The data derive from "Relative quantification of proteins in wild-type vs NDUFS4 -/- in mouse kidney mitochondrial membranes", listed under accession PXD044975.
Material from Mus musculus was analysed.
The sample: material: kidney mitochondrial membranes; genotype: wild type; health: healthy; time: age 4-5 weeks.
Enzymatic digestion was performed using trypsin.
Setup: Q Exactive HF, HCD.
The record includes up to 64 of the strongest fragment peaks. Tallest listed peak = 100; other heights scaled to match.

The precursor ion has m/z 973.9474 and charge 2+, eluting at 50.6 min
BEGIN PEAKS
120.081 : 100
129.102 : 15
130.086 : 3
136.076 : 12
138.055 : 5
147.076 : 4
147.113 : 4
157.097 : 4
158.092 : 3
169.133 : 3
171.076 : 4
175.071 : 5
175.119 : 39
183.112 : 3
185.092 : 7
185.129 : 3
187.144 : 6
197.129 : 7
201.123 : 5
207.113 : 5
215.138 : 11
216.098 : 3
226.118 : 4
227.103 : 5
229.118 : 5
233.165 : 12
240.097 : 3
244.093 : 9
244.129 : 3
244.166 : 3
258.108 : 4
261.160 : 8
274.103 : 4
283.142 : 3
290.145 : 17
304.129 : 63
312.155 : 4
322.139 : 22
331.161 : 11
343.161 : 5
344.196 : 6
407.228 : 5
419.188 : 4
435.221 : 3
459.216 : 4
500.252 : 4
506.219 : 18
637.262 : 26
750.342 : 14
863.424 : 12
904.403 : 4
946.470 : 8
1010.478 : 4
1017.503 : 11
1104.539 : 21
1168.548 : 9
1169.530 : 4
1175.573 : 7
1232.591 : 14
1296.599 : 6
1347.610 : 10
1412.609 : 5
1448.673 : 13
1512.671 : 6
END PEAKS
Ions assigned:
immonium F: 120.081
a2: 147.076
y1-NH3: 158.092
b2: 175.071
y1: 175.119
LT-CO internal: 187.144
LT-H2O internal: 197.129
LT internal: 215.138
GAS internal: 216.098
FL-CO internal: 233.165
DGA internal: 244.093
FL internal: 261.160
TDG internal: 274.103
y2: 290.145
b3-H2O: 304.129
b3: 322.139
a4: 407.228
y3: 419.188
b4: 435.221
y4: 506.219
y5: 637.262
y6: 750.342
y7: 863.424
y8-CH4SO: 946.470
y8: 1010.478
y9-CH4SO: 1017.503
y10-CH4SO: 1104.539
y10: 1168.548
y11-CH4SO: 1175.573
y12-CH4SO: 1232.591
y12: 1296.599
y14-CH4SO: 1448.673
y14: 1512.671
Likeliest peptide: SSFLTDGASAM[Oxidation]LIMSEDR
Probability: 0.99
Runners-up: none found
Modified residues: oxidation on M11; Monoisotopic mass: 1945.8761 Da; Error: +2.1 ppm; Share of listed intensity explained: 75%; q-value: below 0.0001; From protein: Trifunctional enzyme subunit beta, mitochondrial (Hadhb, Q99JY0); Observed mass: 1945.880 Da; Termini: one end was not made by the enzyme; Order not shown by the fragments: T5-D6, G7-A8, S9-A10